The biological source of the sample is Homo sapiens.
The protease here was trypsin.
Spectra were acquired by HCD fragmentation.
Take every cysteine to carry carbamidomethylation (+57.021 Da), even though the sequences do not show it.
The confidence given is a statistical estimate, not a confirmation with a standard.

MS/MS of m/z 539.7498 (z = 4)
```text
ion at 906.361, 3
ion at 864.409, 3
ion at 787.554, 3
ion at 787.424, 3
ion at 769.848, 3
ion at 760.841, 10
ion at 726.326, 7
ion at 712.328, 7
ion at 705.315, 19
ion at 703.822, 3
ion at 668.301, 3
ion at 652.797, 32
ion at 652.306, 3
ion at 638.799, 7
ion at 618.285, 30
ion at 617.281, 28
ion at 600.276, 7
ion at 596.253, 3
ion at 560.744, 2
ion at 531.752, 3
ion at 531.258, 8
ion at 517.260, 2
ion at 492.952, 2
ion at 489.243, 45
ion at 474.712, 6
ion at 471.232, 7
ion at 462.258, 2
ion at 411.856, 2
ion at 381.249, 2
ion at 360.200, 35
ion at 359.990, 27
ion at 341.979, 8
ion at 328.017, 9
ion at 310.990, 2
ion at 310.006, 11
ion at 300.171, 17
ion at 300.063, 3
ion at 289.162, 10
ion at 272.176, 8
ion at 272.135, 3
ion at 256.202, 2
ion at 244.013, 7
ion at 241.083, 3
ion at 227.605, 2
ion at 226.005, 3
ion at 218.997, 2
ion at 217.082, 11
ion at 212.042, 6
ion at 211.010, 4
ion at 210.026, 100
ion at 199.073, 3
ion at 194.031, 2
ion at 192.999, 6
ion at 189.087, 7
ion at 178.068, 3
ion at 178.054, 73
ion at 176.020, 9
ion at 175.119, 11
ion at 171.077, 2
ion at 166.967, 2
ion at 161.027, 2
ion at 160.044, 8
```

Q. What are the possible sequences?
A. IWVHN[+0.9840]CHIGDAFSEEANR
Chance of being right: 0.95

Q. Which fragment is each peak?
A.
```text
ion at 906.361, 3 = ?
ion at 864.409, 3 = ?
ion at 787.554, 3 = ?
ion at 787.424, 3 = ?
ion at 769.848, 3 = b13^2
ion at 760.841, 10 = b13-H2O^2
ion at 726.326, 7 = b12^2
ion at 712.328, 7 = ?
ion at 705.315, 19 = y6
ion at 703.822, 3 = ?
ion at 668.301, 3 = ?
ion at 652.797, 32 = b11^2
ion at 652.306, 3 = ?
ion at 638.799, 7 = ?
ion at 618.285, 30 = y5
ion at 617.281, 28 = b10^2
ion at 600.276, 7 = y5-H2O
ion at 596.253, 3 = ?
ion at 560.744, 2 = ?
ion at 531.752, 3 = ?
ion at 531.258, 8 = b8^2
ion at 517.260, 2 = ?
ion at 492.952, 2 = ?
ion at 489.243, 45 = y4
ion at 474.712, 6 = b7^2
ion at 471.232, 7 = y4-H2O
ion at 462.258, 2 = ?
ion at 411.856, 2 = b10^3
ion at 381.249, 2 = ?
ion at 360.200, 35 = y3
ion at 359.990, 27 = ?
ion at 341.979, 8 = ?
ion at 328.017, 9 = ?
ion at 310.990, 2 = ?
ion at 310.006, 11 = ?
ion at 300.171, 17 = b2
ion at 300.063, 3 = ?
ion at 289.162, 10 = y2
ion at 272.176, 8 = a2
ion at 272.135, 3 = y2-NH3
ion at 256.202, 2 = ?
ion at 244.013, 7 = ?
ion at 241.083, 3 = ?
ion at 227.605, 2 = ?
ion at 226.005, 3 = ?
ion at 218.997, 2 = ?
ion at 217.082, 11 = int. SE
ion at 212.042, 6 = ?
ion at 211.010, 4 = ?
ion at 210.026, 100 = ?
ion at 199.073, 3 = int. SE-H2O
ion at 194.031, 2 = ?
ion at 192.999, 6 = ?
ion at 189.087, 7 = int. SE-CO
ion at 178.068, 3 = ?
ion at 178.054, 73 = ?
ion at 176.020, 9 = ?
ion at 175.119, 11 = y1
ion at 171.077, 2 = ?
ion at 166.967, 2 = ?
ion at 161.027, 2 = ?
ion at 160.044, 8 = ?
```

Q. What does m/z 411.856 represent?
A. The signal at m/z 411.856 is annotated b10^3: the first 10 residues (IWVHNCHIGD), charge 3+.

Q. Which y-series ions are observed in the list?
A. y1, y2, y3, y4, y5 and y6.

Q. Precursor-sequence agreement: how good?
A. The error is +7.4 ppm, given a calculated m/z of 539.7458.